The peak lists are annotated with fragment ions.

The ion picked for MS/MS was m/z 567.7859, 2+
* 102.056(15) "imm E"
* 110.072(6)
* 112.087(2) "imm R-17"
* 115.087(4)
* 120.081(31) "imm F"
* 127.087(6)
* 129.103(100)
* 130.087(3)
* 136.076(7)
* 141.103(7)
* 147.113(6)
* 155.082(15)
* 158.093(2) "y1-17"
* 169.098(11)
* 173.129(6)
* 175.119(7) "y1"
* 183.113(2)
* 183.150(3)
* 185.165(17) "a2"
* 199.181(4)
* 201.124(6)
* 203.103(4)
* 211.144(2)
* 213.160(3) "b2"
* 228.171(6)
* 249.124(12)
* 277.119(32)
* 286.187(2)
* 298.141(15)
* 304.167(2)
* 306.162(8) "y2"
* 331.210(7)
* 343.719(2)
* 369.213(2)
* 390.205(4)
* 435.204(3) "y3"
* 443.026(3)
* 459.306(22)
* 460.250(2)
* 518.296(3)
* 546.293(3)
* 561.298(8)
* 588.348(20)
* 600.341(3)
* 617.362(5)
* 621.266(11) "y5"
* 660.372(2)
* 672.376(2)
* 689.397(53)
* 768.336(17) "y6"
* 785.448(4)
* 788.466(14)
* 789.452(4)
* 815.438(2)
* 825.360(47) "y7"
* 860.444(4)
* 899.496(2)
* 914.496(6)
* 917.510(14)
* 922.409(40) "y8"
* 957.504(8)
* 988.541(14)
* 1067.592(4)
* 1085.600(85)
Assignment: IVPGFGEEMR
Match confidence: 99%
PTMs: none
Elemental formula: C50H79N13O15S
Monoisotopic mass: 1133.5539 Da
Explained intensity: 26%
Backbone bonds with an ion: 7 of 9
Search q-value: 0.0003
Source protein: Molybdopterin adenylyltransferase (mog, A0A0B7GRT1)
Residues: 91-100
Stretches of unproven order: I1-V2, G6-E7
Further peaks fit a co-eluting peptide: VKFELPAEVTEGVRK, 3+, precursor 567.99. Ions: y1 147.113, b2 228.171, y4 459.306, y5 588.348, b5 617.362, y6 689.397, y7 788.466, b8 914.496, y8 917.510, y9 988.541, y10 1085.600

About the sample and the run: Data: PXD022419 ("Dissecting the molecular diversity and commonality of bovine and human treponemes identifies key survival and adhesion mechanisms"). Conditions of this sample: material: cell pellet. Digest: trypsin. The instrument in this experiment was Q Exactive.